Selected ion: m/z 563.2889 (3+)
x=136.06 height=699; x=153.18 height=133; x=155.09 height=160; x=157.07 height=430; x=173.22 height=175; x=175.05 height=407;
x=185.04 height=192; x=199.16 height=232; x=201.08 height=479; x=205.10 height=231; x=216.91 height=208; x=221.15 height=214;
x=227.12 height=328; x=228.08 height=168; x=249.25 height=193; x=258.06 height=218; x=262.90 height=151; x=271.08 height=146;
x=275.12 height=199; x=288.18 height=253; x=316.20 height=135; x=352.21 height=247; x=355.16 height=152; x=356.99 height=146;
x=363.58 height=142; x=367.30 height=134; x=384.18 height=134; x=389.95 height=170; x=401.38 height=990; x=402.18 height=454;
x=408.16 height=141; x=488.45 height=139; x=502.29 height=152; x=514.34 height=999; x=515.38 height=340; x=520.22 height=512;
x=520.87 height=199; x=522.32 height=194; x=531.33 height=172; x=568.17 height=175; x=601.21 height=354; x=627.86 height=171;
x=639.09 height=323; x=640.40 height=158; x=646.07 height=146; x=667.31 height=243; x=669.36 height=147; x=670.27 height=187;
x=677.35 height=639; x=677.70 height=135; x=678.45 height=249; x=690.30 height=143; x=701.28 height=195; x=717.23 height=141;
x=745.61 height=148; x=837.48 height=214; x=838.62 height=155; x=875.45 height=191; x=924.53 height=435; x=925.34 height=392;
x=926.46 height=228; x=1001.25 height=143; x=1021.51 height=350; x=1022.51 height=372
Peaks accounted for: 175.05 (y1) | 288.18 (y2) | 401.38 (y3) | 201.08 (y3²⁺) | 514.34 (y4) | 677.35 (y5) | 837.48 (y6) | 924.53 (y7) | 1021.51 (y8) | 205.10 (b2) | 520.22 (b5) | 667.31 (b6) | 701.28 (b12²⁺) | 157.07 (y1-H2O) | 502.29 (b5-H2O or y8-H2O²⁺) | 136.06 (imm(Y)) | 515.38 (y4 M+1)
Assignment: FGVTDFPSC[+57.0215]YLLLR [99%]
Elemental formula: C79H118N18O21S; Calculated mass: 1686.8440 Da; Bond coverage: 10 of 13; Source protein: Sulfhydryl oxidase 1 (Qsox1, Q8BND5); Position in protein: 232-245; Order not shown by the fragments: F1-G2, V3-D5

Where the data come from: This sample is of Mus musculus origin. Enzymatic digestion was performed using trypsin. Expect fragment mass errors of up to 0.5 m/z.